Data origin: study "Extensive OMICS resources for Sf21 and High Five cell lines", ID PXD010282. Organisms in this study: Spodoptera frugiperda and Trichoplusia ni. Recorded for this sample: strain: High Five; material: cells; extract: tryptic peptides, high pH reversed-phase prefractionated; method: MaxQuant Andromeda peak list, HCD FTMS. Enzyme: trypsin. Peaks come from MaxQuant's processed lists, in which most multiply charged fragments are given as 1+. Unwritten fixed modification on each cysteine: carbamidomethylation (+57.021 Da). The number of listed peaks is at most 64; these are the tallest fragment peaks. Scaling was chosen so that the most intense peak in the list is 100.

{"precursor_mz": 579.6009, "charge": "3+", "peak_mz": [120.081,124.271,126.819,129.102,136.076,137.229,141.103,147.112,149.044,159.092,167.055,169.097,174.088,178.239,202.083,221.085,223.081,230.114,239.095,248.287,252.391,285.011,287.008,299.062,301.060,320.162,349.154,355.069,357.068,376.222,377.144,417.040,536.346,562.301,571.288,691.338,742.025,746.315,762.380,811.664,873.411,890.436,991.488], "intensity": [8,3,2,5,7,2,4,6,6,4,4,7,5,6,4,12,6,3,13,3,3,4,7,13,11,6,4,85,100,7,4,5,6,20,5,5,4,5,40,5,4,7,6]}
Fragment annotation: 120.081 (imm F); 129.102 (y1-H2O); 147.112 (y1); 159.092 (imm W); 174.088 (a2); 202.083 (b2); 349.154 (b3); 376.222 (y3); 377.144 (int FND); 562.301 (y4); 571.288 (y10-H2O²⁺); 691.338 (y5); 746.315 (b7); 762.380 (y6); 873.411 (y7-NH3); 890.436 (y7); 991.488 (y8)
Potential peptides: {"NSFNDPATQAEWTQK": 0.99}
Modifications: none
Calculated mass: 1735.7802 Da
Precursor mass error: +0.4 ppm
Matched intensity: 30%
Bonds covered: 9 of 14
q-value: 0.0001
Precursor neutral mass: 1735.781 Da
Residues the ladder does not order: N1-S2, N4-A7, T13-Q14